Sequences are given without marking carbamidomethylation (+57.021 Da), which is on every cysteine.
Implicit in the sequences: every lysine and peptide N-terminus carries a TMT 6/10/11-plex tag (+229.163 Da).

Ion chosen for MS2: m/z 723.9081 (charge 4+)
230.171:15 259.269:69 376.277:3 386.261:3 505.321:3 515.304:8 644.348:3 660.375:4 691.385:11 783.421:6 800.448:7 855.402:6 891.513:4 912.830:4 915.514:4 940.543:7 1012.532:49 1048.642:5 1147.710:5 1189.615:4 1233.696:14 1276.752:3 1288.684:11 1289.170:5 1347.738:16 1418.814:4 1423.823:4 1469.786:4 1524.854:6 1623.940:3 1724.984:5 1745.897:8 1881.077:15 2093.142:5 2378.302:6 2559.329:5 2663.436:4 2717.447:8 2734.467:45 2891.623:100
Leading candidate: GVEERPDGVTVTFEVKGEEK
Certainty: 90%
Chemical formula: C119[13C]12H213N28[15N]3O41; Precursor error: +6.4 ppm; Bonds covered: 14 of 19; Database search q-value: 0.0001; Neutral mass: 2891.603 Da; Order not fixed by the main ion series: G1-V2, P6-D7, G8-V9, V11-T12, G17-E18
Ion assignments: 230.171 tag ion, 376.277 y1, 386.261 b2, 505.321 y2, 515.304 b3, 644.348 b4, 691.385 y4, 783.421 b5-NH3, 800.448 b5, 1012.532 b7, 1048.642 y5, 1147.710 y6, 1276.752 y7, 1423.823 y8, 1469.786 b12, 1623.940 y10, 1724.984 y11, 1745.897 b14, 1881.077 y13, 2093.142 y15, 2378.302 y17

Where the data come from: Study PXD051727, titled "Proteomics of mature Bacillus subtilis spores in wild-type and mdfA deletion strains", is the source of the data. The sample is from Bacillus subtilis PY79. The sample: strain: PY79; material: mature spores; extract: high pH reversed-phase peptide fraction; fraction: 3. Digestion: trypsin. The peptides were measured on Orbitrap Fusion.